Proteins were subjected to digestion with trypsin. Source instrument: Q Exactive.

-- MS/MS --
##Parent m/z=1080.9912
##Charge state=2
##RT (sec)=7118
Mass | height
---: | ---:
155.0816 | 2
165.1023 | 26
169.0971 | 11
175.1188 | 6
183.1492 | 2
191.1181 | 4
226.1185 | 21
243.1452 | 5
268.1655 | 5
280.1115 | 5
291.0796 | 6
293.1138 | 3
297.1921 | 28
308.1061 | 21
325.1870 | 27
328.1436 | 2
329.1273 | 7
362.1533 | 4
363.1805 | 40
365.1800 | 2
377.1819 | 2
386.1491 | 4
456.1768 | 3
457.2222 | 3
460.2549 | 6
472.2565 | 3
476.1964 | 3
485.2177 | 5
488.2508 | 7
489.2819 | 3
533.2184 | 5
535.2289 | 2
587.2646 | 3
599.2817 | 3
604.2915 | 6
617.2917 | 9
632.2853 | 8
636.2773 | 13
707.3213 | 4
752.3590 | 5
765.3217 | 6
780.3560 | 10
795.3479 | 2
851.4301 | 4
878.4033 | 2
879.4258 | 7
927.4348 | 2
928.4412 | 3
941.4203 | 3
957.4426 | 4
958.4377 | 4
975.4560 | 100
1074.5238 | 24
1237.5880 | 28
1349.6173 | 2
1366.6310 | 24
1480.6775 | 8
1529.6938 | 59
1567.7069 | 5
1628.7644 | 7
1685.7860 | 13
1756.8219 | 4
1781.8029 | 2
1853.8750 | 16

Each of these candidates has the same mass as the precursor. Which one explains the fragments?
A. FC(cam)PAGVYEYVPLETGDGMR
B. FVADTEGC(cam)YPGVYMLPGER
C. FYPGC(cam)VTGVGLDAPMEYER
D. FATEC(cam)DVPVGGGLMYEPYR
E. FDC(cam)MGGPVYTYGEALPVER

Answer: A (FC(cam)PAGVYEYVPLETGDGMR). How many b and y ions match? 21 for A, 1 for B, 1 for C, 1 for D and 1 for E.

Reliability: firm
Assignments: [(169.0971, "internal PA"), (175.1188, "y1"), (226.1185, "internal PAG"), (280.1115, "a2"), (293.1138, "internal YE"), (308.1061, "b2"), (325.1870, "internal PAGV"), (329.1273, "internal C(cam)PA"), (363.1805, "y3"), (386.1491, "internal C(cam)PAG"), (456.1768, "internal YEY"), (476.1964, "b4"), (488.2508, "internal PAGVY"), (533.2184, "b5"), (535.2289, "y5"), (604.2915, "a6"), (617.2917, "internal PAGVYE"), (632.2853, "b6"), (636.2773, "y6"), (765.3217, "y7"), (795.3479, "b7"), (878.4033, "y8"), (927.4348, "y17(2+)"), (957.4426, "y9-H2O"), (958.4377, "y9-NH3"), (975.4560, "y9"), (1074.5238, "y10"), (1237.5880, "y11"), (1366.6310, "y12"), (1529.6938, "y13"), (1628.7644, "y14"), (1685.7860, "y15"), (1756.8219, "y16"), (1853.8750, "y17")]